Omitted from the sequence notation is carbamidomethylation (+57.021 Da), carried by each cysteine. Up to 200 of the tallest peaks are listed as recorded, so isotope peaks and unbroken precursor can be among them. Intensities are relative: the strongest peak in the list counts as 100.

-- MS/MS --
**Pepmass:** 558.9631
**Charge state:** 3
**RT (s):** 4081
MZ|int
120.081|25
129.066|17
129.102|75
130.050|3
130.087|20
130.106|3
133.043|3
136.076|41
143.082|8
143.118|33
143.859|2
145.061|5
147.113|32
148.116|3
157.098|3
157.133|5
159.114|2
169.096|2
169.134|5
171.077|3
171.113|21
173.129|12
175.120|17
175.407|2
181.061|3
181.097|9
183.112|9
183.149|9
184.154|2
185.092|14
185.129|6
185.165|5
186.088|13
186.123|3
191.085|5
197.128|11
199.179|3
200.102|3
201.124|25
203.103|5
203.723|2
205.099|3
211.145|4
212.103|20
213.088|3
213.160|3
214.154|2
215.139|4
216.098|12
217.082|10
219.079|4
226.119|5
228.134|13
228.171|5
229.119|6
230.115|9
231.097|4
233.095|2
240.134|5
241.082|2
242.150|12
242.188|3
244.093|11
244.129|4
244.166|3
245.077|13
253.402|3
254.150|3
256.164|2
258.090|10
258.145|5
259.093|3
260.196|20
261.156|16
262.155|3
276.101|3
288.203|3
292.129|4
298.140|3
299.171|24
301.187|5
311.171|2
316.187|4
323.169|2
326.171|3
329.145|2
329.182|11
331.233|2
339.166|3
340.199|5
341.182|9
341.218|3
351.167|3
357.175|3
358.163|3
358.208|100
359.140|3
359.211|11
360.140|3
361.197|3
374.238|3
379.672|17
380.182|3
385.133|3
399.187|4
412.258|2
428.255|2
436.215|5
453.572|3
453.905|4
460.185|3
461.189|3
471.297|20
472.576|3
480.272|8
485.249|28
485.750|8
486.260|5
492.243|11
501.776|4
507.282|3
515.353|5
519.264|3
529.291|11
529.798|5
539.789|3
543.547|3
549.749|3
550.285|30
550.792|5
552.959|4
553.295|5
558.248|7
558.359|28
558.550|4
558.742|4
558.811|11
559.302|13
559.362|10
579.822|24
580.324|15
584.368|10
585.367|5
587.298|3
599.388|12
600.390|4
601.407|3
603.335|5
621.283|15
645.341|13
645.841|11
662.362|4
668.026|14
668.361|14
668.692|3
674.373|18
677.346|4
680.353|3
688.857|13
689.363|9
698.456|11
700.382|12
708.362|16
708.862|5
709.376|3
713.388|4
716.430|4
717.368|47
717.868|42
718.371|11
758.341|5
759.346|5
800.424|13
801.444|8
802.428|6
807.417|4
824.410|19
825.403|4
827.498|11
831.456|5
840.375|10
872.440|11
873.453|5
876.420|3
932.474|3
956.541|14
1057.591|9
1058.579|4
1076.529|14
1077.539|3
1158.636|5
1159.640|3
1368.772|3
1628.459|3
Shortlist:
  AGLGSMTTEEVKIPNK | secure
Modifications: none
Elemental formula: C71H123N19O25S
Matched intensity: 40%
Backbone bonds with an ion: 15 of 15
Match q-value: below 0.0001
Neutral mass: 1673.867 Da
Order not shown by the fragments: none
Matched peaks: {"358.208": "y3", "129.102": "y1-H2O", "717.368": "y13²⁺", "717.868": "y13²⁺ M+1", "147.113": "y1", "579.822": "y10²⁺", "299.171": "b4", "471.297": "y4", "130.087": "y1-NH3", "129.066": "b2", "708.362": "y13-H2O²⁺", "261.156": "y2", "580.324": "y10²⁺ M+1", "956.541": "y8", "228.134": "internal GLG", "688.857": "y12²⁺", "645.341": "y11²⁺", "242.150": "b3", "599.388": "y5", "827.498": "y7", "698.456": "y6", "359.211": "y3 M+1", "718.371": "y13²⁺ M+2", "645.841": "y11²⁺ M+1", "258.090": "internal GSM-H2O", "1057.591": "y9", "689.363": "y12²⁺ M+1", "341.182": "y3-NH3", "802.428": "y15²⁺", "340.199": "y3-H2O", "708.862": "y13-H2O²⁺ M+1", "1158.636": "y10", "240.134": "internal LGS-H2O", "553.295": "prec-H2O³⁺ M+1", "258.145": "internal LGS", "552.959": "prec-H2O³⁺", "600.390": "y5 M+1", "244.129": "y2-NH3", "1159.640": "y10 M+1", "358.163": "internal EEV", "130.106": "y1-H2O M+1", "360.140": "internal TEE", "259.093": "internal GSM-H2O M+1", "461.189": "internal TTEE", "341.218": "y6-NH3²⁺", "148.116": "y1 M+1", "276.101": "internal GSM", "214.154": "a3"}

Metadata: The analysed material came from Nematostella vectensis. The digestion used trypsin. Instrument: Q Exactive; fragmentation: HCD.